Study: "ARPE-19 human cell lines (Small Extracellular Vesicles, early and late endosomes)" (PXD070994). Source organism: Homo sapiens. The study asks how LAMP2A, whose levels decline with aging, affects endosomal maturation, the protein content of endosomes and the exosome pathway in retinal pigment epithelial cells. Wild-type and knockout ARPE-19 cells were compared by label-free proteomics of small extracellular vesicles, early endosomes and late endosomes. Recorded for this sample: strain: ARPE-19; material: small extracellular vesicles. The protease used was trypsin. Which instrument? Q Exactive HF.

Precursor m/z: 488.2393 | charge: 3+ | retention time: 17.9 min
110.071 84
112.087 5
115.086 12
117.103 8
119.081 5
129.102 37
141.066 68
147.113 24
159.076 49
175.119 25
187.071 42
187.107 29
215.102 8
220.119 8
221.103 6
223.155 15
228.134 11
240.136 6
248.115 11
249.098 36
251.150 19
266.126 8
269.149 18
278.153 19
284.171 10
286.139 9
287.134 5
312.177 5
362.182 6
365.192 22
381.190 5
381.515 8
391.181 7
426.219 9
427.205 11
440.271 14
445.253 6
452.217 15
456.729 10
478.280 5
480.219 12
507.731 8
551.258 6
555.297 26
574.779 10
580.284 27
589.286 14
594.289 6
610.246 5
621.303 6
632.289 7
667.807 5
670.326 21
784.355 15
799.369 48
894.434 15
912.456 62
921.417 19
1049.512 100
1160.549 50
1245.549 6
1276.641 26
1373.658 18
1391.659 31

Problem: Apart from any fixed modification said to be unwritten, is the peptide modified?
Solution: No modification to report.

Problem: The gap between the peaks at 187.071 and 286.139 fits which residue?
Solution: For a gap of 99.068, the match is valine (V), with residue mass 99.068.

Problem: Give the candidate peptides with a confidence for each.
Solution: ADVQHLEDDRHK
Est. probability: 0.99

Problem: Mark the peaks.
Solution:
ion	m/z
y(1)	147.11
y(2)	284.17
y(3)	440.27
y(4)	555.30
y(4)^2	278.15
y(5)	670.33
y(6)	799.37
y(7)	912.46
y(7)^2	456.73
y(8)	1049.51
y(9)^2	589.29
y(10)	1276.64
y(10)^3	426.22
y(11)	1391.66
b(2)	187.07
b(3)	286.14
b(5)	551.26
y(1)-H2O	129.10
y(4)-H2O^2	269.15
y(6)-H2O^2	391.18
y(7)-H2O	894.43
y(9)-NH3	1160.55
y(9)-H2O^2	580.28
y(11)-H2O	1373.66
a(2)	159.08
int DV-CO	187.11
int DV	215.10
int HL-CO	223.16
int VQ	228.13
int HL	251.15
int QH	266.13
int VQH	365.19
int VQHL	478.28
int DVQH	480.22
Imm-H	110.07
Imm-R-NH3	112.09